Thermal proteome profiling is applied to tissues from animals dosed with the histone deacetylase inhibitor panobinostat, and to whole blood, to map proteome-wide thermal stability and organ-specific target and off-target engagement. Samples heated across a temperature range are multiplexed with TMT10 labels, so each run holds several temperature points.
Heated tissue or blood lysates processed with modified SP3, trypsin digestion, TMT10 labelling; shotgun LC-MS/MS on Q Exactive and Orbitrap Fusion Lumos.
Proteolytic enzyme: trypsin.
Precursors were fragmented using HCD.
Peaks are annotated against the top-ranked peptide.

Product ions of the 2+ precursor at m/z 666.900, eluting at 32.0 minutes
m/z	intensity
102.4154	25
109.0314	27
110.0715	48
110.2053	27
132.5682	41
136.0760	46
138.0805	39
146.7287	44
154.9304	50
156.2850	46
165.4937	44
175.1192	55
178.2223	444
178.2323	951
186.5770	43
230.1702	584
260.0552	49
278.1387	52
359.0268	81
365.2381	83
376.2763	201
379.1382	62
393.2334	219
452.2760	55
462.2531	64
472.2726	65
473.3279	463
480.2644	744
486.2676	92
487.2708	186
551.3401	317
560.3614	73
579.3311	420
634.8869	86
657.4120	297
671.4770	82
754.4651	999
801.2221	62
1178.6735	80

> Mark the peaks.
376.2763 y1 +K[+229.1629], 473.3279 y2 +P, 560.3614 y3 +S, 657.4120 y4 +P, 754.4651 y5 +P, 393.2334 b1 +[+229.1629]-Y, 480.2644 b2 +S, 579.3311 b3 +V, 462.2531 b2-H2O, 365.2381 a1, 551.3401 a3, 136.0760 Imm-Y, 230.1702 tag ion

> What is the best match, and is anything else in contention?
[+229.1629]-YSVPPSPK[+229.1629] - 0.99

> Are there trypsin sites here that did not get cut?
None.

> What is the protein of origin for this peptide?
Probable isocitrate dehydrogenase [NAD] gamma 2, mitochondrial (Q4QQT5), residues 40 to 47; it is shared, with other genes numbering 1.

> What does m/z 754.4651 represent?
mz=754.4651; ion=y5; description=the last 5 residues (PPSPK), charge 1+

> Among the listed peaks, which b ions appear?
b1, b2 and b3.